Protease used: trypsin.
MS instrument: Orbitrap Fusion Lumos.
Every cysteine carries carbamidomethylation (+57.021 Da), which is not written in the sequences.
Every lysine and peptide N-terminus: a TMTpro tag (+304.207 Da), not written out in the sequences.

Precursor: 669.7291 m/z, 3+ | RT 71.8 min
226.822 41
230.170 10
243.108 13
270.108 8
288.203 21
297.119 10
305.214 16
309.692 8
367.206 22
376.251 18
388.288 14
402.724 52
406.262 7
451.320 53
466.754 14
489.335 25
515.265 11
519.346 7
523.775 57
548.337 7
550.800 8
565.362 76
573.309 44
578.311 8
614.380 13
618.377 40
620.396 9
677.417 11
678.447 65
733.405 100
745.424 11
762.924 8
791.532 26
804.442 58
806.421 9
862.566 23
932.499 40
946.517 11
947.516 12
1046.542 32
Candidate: ALEDAQNVAILNK
Certainty: 0.99
Mods: only the fixed ones; Monoisotopic mass: 2006.1657 Da; Precursor mass error: -0.1 ppm; Matched intensity: 58%; Bond coverage: 12 of 12; Source protein: Uncharacterized protein (Bd1355, Q6MNA5); Species: Bdellovibrio bacteriovorus; Measured neutral mass: 2006.165 Da; Cleavage: one end was not made by the enzyme; Order not fixed by the main ion series: none
Peaks accounted for:
  243.11 int QN
  305.21 cleaved tag
  376.25 b1
  451.32 y1
  489.34 b2
  548.34 y2-NH3
  565.36 y2
  618.38 b3
  678.45 y3
  733.41 b4
  791.53 y4
  804.44 b5
  862.57 y5
  932.50 b6
  1046.54 b7